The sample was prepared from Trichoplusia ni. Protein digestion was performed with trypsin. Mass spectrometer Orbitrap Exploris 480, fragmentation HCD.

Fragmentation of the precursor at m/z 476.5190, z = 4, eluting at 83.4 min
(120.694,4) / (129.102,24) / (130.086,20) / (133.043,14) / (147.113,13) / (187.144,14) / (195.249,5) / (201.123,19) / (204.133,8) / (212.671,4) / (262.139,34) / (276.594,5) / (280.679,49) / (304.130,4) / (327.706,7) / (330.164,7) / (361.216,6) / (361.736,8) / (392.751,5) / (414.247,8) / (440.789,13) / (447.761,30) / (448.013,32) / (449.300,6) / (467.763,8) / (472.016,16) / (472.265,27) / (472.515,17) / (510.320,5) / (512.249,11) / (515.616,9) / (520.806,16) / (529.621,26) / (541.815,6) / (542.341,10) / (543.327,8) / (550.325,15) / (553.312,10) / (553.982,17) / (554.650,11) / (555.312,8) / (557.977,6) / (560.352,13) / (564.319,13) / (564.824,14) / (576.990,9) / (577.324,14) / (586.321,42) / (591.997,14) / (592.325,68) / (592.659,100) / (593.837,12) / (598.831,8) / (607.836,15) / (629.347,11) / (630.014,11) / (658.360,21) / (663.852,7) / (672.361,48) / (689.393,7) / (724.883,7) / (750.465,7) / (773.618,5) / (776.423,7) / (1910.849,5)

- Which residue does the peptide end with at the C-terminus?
  K = lysine.

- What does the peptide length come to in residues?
  16 residues.

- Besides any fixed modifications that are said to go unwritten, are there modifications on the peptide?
  Yes, this peptide has carbamidomethylation on C8.

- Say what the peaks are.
    147.113 y1 +K
  204.133 y2 +G
  560.352 y5 +SRL
  280.679 y5++
  689.393 y6 +E
  776.423 y7 +S
  512.249 y9++ +C[Carbamidomethyl]S
  447.761 y15++++
  327.706 b5++
  440.789 b7++ +LI
  520.806 b8++ +C[Carbamidomethyl]
  564.319 b9++ +S
  607.836 b10++ +S
  672.361 b11++ +E
  529.621 b13+++ +SR
  586.321 b15+++ +LG
  129.102 y1-H2O
  130.086 y1-NH3
  542.341 y5-H2O
  543.327 y5-NH3
  750.465 b6-NH3
  555.312 b9-H2O++
  598.831 b10-H2O++
  663.852 b11-NH3++
  201.123 a2
  472.016 parent-H2O++++
  472.265 parent-NH3++++
  414.247 int. SRLG
  133.043 imm C(cam)
  448.013 y15++++ iso1
  472.515 parent-NH3++++ iso1
  564.824 b9++ iso1

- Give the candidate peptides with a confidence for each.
  DLIRRLIC[Carbamidomethyl]SSESRLGK [high, 99%]